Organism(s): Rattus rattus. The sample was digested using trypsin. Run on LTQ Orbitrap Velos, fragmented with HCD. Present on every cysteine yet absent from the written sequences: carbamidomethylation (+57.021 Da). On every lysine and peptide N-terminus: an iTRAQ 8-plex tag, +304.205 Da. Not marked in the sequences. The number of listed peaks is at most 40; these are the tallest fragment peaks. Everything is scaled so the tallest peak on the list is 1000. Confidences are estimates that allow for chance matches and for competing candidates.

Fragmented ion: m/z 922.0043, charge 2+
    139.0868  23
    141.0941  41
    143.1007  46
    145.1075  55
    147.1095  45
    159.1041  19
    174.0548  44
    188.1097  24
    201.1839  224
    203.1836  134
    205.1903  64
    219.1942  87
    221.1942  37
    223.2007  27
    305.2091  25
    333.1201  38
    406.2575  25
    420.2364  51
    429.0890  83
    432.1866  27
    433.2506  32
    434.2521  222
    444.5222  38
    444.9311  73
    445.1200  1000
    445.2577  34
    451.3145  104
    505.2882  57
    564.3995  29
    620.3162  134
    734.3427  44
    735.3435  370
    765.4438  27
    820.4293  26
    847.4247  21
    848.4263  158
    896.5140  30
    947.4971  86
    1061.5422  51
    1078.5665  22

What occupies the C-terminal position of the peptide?
K, lysine.

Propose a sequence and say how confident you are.
EADDIVNW(diox)LK - 0.90

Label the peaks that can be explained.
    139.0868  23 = ?
    141.0941  41 = ?
    143.1007  46 = ?
    145.1075  55 = ?
    147.1095  45 = ?
    159.1041  19 = ?
    174.0548  44 = ?
    188.1097  24 = ?
    201.1839  224 = ?
    203.1836  134 = ?
    205.1903  64 = ?
    219.1942  87 = ?
    221.1942  37 = ?
    223.2007  27 = ?
    305.2091  25 = tag ion
    333.1201  38 = ?
    406.2575  25 = a1
    420.2364  51 = ?
    429.0890  83 = ?
    432.1866  27 = internal VNW(diox)
    433.2506  32 = ?
    434.2521  222 = b1
    444.5222  38 = ?
    444.9311  73 = ?
    445.1200  1000 = ?
    445.2577  34 = ?
    451.3145  104 = y1
    505.2882  57 = b2
    564.3995  29 = y2
    620.3162  134 = b3
    734.3427  44 = ?
    735.3435  370 = b4
    765.4438  27 = y3-NH3
    820.4293  26 = a5
    847.4247  21 = ?
    848.4263  158 = b5
    896.5140  30 = y4
    947.4971  86 = b6
    1061.5422  51 = b7
    1078.5665  22 = ?

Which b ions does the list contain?
b1, b2, b3, b4, b5, b6 and b7.

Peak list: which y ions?
y1, y2 and y4.

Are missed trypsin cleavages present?
Zero missed sites.